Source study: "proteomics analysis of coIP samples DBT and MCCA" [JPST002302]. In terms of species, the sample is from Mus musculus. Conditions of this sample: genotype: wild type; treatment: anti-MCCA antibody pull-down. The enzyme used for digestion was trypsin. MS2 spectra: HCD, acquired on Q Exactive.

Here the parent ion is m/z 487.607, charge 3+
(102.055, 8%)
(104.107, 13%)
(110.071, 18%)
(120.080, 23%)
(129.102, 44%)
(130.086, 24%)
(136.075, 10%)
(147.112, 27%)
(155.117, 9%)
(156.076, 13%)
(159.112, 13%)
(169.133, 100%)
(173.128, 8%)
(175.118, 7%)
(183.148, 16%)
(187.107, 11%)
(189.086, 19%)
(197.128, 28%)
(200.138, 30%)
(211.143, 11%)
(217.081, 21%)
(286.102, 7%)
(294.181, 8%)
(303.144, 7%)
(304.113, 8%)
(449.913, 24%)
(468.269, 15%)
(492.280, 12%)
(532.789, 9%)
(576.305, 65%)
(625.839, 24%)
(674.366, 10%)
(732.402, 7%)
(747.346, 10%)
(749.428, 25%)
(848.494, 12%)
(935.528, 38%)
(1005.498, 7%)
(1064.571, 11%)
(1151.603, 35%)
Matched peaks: 147.11 y1 +K, 294.18 y2 +F, 492.28 y4 +PT, 749.43 y6 +TR, 848.49 y7 +V, 935.53 y8 +S, 468.27 y8++, 1064.57 y9 +E, 532.79 y9++, 1151.60 y10 +S, 576.31 y10++, 625.84 y11++ +V, 674.37 y12++ +P, 449.91 y12+++, 211.14 b2 +LP, 129.10 y1-H2O, 130.09 y1-NH3, 732.40 y6-NH3, 183.15 a2, 159.11 internal VS-CO, 169.13 internal PV-CO, 187.11 internal VS, 189.09 internal SE-CO, 197.13 internal PV, 217.08 internal SE, 286.10 internal SES-H2O, 304.11 internal SES, 102.06 imm E, 120.08 imm F
Best candidate: LPVSESVTRPTFK (0.99)
Mods: none | Chemical formula: C66H109N17O20 | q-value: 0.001 | Protein match: Titin (Ttn, A2ASS6) | Precursor neutral mass: 1459.799 Da | Termini: one end was not made by the enzyme